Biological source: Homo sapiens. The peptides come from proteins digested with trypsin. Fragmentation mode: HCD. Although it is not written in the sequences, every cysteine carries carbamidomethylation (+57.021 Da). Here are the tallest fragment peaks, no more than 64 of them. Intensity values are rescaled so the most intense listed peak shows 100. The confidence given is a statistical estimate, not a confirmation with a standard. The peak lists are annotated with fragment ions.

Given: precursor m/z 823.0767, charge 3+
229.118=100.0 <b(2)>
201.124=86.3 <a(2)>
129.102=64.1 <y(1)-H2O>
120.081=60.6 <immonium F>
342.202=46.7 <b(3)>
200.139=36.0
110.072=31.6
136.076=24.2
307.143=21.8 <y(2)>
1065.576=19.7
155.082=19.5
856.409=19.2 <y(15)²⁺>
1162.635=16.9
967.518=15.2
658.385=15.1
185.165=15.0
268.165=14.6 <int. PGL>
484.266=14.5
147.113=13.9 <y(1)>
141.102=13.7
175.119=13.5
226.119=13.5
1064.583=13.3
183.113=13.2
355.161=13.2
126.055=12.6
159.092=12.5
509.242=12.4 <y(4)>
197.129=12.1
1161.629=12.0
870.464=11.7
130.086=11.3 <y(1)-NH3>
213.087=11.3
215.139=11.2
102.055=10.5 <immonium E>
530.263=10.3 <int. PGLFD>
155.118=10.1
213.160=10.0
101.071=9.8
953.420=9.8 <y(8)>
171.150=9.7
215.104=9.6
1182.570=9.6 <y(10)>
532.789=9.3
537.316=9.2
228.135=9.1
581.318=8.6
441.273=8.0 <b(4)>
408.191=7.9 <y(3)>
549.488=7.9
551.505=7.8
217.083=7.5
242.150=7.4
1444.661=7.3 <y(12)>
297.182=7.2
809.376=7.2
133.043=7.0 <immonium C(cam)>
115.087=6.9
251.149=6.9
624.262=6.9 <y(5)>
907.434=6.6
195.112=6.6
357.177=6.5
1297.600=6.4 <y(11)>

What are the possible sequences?
DLLVVDTPGLFDTKESLDTTCK - 0.99

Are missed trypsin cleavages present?
1 missed: after K14.